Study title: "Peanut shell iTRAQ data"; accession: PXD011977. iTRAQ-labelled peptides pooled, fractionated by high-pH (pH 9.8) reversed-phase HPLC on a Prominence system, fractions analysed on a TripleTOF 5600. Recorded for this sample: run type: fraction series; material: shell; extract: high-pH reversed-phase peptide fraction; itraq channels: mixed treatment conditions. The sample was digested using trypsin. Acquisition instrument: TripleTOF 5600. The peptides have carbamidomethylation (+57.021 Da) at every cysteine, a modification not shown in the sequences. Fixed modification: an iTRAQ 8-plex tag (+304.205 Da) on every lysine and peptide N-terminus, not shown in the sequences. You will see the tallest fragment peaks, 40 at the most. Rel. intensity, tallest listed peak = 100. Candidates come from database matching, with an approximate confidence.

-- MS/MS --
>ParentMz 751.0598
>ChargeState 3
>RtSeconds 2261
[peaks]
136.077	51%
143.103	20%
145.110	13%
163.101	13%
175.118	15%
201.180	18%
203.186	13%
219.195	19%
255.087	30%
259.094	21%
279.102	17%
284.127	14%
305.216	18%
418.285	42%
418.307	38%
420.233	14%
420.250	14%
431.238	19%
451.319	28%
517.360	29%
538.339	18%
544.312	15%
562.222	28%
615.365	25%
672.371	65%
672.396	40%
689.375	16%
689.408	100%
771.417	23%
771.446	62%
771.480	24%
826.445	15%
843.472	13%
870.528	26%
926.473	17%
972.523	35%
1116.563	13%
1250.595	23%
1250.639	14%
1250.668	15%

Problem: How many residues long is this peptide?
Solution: It contains 18 residues.

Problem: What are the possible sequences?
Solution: IVGDPGEYDMVVGAIQQR - secure

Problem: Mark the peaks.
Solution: 175.118 is y1, 431.238 is y3, 544.312 is y4, 615.365 is y5, 672.371 is y6, 771.446 is y7, 870.528 is y8, 1116.563 is y10, 517.360 is b2, 689.408 is b4, 843.472 is b6, 972.523 is b7, 1250.639 is b9, 136.077 is Y immonium

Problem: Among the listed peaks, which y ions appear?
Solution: y1, y3, y4, y5, y6, y7, y8 and y10.

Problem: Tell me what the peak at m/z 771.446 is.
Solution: For m/z 771.446, the assignment is y7: the last 7 residues (VGAIQQR), charge 1+.

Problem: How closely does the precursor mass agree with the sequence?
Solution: The theoretical m/z is 751.0613, which gives an error of -2.0 ppm.